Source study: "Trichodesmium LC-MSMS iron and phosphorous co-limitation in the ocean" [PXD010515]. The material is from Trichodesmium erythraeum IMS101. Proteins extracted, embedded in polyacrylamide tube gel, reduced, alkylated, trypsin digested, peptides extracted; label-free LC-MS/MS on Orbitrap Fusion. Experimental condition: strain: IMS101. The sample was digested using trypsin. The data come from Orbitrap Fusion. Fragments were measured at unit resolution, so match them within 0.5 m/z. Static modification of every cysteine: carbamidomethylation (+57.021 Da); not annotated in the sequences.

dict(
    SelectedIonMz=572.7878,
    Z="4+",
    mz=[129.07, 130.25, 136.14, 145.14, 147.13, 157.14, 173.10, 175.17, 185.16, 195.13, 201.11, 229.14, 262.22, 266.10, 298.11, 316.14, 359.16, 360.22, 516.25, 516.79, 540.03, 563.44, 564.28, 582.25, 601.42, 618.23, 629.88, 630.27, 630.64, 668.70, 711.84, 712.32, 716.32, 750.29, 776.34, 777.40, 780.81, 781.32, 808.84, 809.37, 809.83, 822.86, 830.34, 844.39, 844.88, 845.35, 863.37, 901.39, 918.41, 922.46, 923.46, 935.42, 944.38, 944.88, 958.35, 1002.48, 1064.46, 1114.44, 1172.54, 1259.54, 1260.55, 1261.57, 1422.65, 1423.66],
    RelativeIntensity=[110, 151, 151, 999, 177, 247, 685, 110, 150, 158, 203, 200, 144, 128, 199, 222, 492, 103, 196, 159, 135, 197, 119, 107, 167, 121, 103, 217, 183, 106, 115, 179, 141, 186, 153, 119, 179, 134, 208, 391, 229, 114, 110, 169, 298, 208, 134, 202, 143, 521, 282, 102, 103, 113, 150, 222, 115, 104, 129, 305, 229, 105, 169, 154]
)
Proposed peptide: TALDSLAGHYSSYPNRPVPDK
Match confidence: 0.99
Could also be: none
Modifications: none
Matched intensity: 52%
Bond coverage: 13 of 20
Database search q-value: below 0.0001
Order taken from the database: T1-A2, G8-H9, S12-Y13, P14-V18
Identified fragments: 129.07 = y1-H2O, 136.14 = imm Y, 145.14 = a2, 147.13 = y1, 173.10 = b2, 262.22 = y2, 359.16 = y3, 360.22 = y3 M+1, 563.44 = y15+++, 601.42 = b6, 630.64 = y11++, 711.84 = y12++, 809.37 = y14++, 844.88 = y15++, 901.39 = y16++, 922.46 = y8, 923.46 = y8 M+1, 944.88 = y17++, 1002.48 = y18++, 1172.54 = y10, 1259.54 = y11, 1260.55 = y11 M+1, 1422.65 = y12, 1423.66 = y12 M+1